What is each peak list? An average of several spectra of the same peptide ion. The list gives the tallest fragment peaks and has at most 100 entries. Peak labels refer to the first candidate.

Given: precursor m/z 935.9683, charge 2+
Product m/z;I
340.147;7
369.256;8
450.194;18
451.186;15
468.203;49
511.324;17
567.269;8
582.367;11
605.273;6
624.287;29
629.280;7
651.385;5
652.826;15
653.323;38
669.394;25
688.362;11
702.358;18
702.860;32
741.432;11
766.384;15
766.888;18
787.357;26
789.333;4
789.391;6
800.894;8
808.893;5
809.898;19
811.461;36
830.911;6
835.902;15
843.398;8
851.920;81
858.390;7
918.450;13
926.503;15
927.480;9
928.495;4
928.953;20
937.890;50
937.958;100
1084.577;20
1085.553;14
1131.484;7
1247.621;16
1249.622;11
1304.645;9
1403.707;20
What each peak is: y(3) +SSF 340.147, y(4) +Q 468.203, y(5) +V 567.269, y(6) +G 624.287, y(7) +Y 787.357, y(8) +A 858.390, y(11) +ADS 1131.484, b(3) +RLV 369.256, b(5) +AA 511.324, b(6) +A 582.367, b(7) +S 669.394, b(9) +AA 811.461, b(10) +D 926.503, b(12) +SA 1084.577, b(13) +Y 1247.621, b(14) +G 1304.645, b(14)^2 652.826, b(15) +V 1403.707, b(15)^2 702.358, b(16)^2 +Q 766.384, b(17)^2 +S 809.898, y(4)-H2O 450.194, b(7)-H2O 651.385, b(17)-H2O^2 800.894, b(16)^2+i 766.888
Candidate peptides: {"RLVAAASAADSAYGVQSSF": "high"}
Residues whose order the peaks leave open: R1-V3, S18-F19

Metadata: Species sampled: Zea mays. The experiment used CID for fragmentation.